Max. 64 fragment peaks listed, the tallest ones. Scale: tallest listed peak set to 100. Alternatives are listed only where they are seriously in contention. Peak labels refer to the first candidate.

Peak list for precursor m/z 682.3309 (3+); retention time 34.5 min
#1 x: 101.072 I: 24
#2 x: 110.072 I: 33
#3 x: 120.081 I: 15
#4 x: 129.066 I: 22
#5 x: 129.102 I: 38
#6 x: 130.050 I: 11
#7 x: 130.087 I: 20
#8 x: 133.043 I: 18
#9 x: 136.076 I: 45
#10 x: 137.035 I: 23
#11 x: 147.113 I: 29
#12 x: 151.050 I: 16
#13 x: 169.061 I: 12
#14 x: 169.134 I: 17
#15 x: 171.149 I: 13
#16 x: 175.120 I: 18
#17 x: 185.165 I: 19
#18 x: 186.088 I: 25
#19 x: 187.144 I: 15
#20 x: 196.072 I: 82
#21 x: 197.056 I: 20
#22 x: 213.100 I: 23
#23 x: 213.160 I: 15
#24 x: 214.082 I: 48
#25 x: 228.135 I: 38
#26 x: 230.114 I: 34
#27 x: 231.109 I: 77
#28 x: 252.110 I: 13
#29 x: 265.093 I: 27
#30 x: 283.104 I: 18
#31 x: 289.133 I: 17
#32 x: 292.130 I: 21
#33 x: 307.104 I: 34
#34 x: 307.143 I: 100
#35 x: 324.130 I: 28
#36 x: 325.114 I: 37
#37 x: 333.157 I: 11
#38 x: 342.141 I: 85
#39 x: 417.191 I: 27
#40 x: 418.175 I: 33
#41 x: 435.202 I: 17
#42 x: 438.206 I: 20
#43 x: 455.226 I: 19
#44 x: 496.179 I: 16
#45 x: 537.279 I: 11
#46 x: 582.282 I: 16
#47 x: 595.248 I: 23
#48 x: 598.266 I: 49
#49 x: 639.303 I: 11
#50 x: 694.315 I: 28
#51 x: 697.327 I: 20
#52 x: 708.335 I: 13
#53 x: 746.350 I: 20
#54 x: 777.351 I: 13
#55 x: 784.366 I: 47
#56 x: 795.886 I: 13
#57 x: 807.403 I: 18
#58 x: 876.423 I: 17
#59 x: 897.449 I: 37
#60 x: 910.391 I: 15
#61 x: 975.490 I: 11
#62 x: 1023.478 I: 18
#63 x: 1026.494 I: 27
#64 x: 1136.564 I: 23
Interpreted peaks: y1 = 147.113; y2 = 307.143; y3 = 435.202; y4 = 598.266; y6 = 784.366; y7 = 897.449; y8 = 1026.494; y9 2+ = 582.282; y10 2+ = 639.303; y12 2+ = 746.350; y13 2+ = 795.886; b2 = 214.082; b3 = 342.141; b4 = 455.226; y1-H2O = 129.102; y1-NH3 = 130.087; y2-H2O = 289.133; y3-H2O = 417.191; y3-NH3 = 418.175; b2-H2O = 196.072; b2-NH3 = 197.056; b3-H2O = 324.130; b3-NH3 = 325.114; a1 = 129.066; a2 = 186.088; int LV-CO = 185.165; int LV = 213.160; int NH = 252.110; int YQ = 292.130; int DNHE = 496.179; immonium Q = 101.072; immonium H = 110.072; immonium C(cam) = 133.043; immonium Y = 136.076
Best candidate: (+42.01)-NGQLVVDNHEISVYQC(+57.02)K
Confidence: confident, 99%
Runners-up: n/a
Molecular formula: C87H137N25O30S
Precursor mass error: +1.2 ppm
Backbone bonds with an ion: 13 of 16
From protein: Glyceraldehyde-3-phosphate dehydrogenase, testis-specific (GAPDHS, O14556)
Location: 135-151
Species: Homo sapiens
Precursor neutral mass: 2043.971 Da
Stretches of unproven order: N1-G2, V6-D7, S12-V13
Looks chimeric with: VQILTDEQFDR [z=2] - y1 = 175.120; b2 = 228.135; y5 = 694.315; y7 = 910.391; y8 = 1023.478; y9 = 1136.564

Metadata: This one is from Homo sapiens. Experimental condition: material: ejaculated spermatozoa. Digested with trypsin. MS/MS fragmentation: HCD.